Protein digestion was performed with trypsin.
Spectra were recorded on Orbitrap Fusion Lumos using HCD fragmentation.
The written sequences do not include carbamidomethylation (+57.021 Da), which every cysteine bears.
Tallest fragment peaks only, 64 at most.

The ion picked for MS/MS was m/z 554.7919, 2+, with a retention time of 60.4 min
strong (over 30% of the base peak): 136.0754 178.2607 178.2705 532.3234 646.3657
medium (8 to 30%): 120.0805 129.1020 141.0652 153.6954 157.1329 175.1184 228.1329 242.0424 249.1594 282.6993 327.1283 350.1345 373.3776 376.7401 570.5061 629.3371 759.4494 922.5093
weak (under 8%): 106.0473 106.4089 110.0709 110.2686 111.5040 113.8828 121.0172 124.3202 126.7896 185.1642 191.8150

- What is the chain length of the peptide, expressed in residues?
  Number of residues: 9.

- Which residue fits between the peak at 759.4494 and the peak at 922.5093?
  The match is tyrosine (Y): gap 163.0599, residue mass 163.0633.

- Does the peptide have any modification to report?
  No reportable modification.

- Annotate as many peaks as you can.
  [(175.1184, "y1 +R"), (532.3234, "y4 +PLF"), (646.3657, "y5 +N"), (759.4494, "y6 +L"), (922.5093, "y7 +Y"), (350.1345, "b3 +ADY"), (629.3371, "y5-NH3"), (228.1329, "int LN"), (120.0805, "imm F"), (136.0754, "imm Y")]

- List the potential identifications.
  * ADYLNPLFR: 99%